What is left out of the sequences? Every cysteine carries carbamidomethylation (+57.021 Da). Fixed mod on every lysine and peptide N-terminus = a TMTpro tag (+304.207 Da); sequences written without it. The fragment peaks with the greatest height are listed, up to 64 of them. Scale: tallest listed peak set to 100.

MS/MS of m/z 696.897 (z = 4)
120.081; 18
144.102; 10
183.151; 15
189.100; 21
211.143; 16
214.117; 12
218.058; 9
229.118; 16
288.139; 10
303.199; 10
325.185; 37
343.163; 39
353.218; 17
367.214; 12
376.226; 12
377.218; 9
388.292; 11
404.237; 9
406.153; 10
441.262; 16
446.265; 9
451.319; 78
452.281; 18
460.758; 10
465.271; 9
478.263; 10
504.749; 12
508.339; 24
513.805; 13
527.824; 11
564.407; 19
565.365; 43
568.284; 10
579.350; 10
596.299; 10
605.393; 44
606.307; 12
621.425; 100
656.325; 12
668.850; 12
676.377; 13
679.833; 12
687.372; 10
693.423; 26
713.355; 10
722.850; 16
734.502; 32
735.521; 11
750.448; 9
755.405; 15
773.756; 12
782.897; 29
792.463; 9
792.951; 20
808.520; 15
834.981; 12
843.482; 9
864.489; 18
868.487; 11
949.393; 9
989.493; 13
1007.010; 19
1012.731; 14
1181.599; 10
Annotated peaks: 451.319 y1, 564.407 y2, 621.425 y3, 734.502 y4, 452.281 b1, 565.365 b2, 693.423 b3, 750.448 b4, 864.489 b6, 325.185 int(PLN), 120.081 imm(F)
Top candidate: FLQGGGCGQFSAVPLNLIGLK
Assignment confidence: 90%
Chemical formula: C115[13C]14H208N28[15N]4O33S
Intensity explained: 35%
Cleavages seen: 9 of 20
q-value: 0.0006
Protein match: Phosphoserine aminotransferase (PSAT1, Q9Y617)
Residues: 74-94
Protein's organism: Homo sapiens
Termini: one end was not made by the enzyme
Residues the ladder does not order: C7-L17

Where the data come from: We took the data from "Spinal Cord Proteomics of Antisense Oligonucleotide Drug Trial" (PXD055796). Sample species: Homo sapiens. Sample details: run type: fraction series; material: spinal cord tissue; extract: high-pH reversed-phase peptide fraction; fraction: 56. The digestion used trypsin. These are HCD spectra acquired on Orbitrap Astral.